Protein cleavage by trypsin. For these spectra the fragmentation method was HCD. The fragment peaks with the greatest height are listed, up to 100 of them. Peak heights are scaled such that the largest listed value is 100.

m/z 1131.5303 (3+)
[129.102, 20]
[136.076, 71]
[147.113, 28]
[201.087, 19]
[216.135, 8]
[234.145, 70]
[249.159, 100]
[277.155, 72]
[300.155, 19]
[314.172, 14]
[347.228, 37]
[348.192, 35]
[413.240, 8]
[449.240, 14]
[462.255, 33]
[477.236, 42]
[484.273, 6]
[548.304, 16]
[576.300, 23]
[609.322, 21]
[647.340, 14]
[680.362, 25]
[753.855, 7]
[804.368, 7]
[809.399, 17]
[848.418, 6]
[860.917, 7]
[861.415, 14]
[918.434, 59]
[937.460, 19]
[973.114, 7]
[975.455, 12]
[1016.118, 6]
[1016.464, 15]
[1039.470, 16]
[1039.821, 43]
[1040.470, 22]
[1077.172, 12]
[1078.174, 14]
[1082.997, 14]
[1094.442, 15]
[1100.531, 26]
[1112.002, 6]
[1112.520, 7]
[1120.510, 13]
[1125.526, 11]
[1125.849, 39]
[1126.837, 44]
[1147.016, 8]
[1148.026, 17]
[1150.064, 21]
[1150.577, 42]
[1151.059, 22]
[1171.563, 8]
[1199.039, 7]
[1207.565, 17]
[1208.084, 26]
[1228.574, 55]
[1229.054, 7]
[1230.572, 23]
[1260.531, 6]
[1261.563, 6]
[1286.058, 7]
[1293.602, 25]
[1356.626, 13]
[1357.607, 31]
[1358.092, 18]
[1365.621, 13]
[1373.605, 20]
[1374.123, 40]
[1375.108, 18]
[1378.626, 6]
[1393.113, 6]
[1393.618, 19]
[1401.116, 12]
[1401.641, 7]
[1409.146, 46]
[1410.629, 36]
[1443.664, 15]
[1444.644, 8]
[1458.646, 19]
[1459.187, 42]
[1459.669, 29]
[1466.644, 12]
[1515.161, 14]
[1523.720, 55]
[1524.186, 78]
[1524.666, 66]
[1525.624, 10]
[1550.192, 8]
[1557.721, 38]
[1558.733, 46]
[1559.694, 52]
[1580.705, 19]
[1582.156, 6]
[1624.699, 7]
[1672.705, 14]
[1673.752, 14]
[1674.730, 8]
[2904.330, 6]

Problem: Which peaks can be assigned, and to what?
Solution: y1 (147.113), y2 (234.145), y3 (347.228), y4 (462.255), y5 (609.322), y6 (680.362), y7 (809.399), y8 (937.460), y9 (1100.531), y10 (1171.563), y11 (1228.574), y12 (1356.626), y13 (1443.664), y14 (1557.721), y20²⁺ (1150.064), y21²⁺ (1207.565), y23²⁺ (1293.602), y24²⁺ (1373.605), y25²⁺ (1409.146), y26²⁺ (1458.646), y28²⁺ (1558.733), y28³⁺ (1039.470), y29³⁺ (1077.172), b2 (277.155), b3 (348.192), b4 (477.236), b5 (576.300), b6 (647.340), b10 (1094.442), b12 (1378.626), b13²⁺ (753.855), b14²⁺ (804.368), b15²⁺ (860.917), b16²⁺ (918.434), b17²⁺ (975.455), b19²⁺ (1082.997), b21²⁺ (1147.016), y1-H2O (129.102), y2-H2O (216.135), y28-NH3²⁺ (1550.192), b27-NH3²⁺ (1515.161), a2 (249.159), a4 (449.240), a5 (548.304), prec-H2O³⁺ (1125.526), prec-NH3³⁺ (1125.849), internal AE (201.087), internal AEV (300.155), internal LAE (314.172), internal LAEV (413.240), immonium Y (136.076), b15²⁺ iso1 (861.415)

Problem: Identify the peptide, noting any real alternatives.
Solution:
  YLAEVAC(cam)GDDRKQTIDNSQGAYQEAFDISK, 99%